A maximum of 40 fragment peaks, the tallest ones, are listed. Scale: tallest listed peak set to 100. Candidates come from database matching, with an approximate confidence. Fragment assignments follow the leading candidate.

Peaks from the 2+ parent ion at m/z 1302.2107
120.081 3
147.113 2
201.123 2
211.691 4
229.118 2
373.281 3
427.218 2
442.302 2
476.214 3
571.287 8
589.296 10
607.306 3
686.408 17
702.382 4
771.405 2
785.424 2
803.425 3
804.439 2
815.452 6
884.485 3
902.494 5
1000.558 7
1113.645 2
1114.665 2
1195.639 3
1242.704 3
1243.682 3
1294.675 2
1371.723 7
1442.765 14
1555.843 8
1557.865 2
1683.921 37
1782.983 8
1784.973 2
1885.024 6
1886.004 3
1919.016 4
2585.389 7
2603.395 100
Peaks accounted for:
- 147.113: y(1) +K
- 373.281: y(3) +LI
- 686.408: y(6) +PSE
- 815.452: y(7) +E
- 1000.558: y(9) +GK
- 1113.645: y(10) +L
- 1242.704: y(11) +E
- 1371.723: y(12) +E
- 1442.765: y(13) +A
- 1555.843: y(14) +L
- 1683.921: y(16) +GA
- 1782.983: y(17) +V
- 607.306: b(6)
- 589.296: b(6)-H2O
- 702.382: b(7)-H2O
- 803.425: b(8)-H2O
- 902.494: b(9)-H2O
- 201.123: TV internal
- 427.218: PSEL internal
- 120.081: imm(F)
Rank 1: ITFSGTLTVGALAEELGKEPSELIK, 0.50; alternatively ITFSGTLTVGALAEELGKEPSEIIK, 0.50

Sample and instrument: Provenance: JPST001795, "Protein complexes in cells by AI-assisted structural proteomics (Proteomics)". Sample organism: Bacillus subtilis subsp. subtilis str. 168. Experimental condition: strain: 168. The peptides come from proteins digested with trypsin. The experiment used Q Exactive as its mass spectrometer.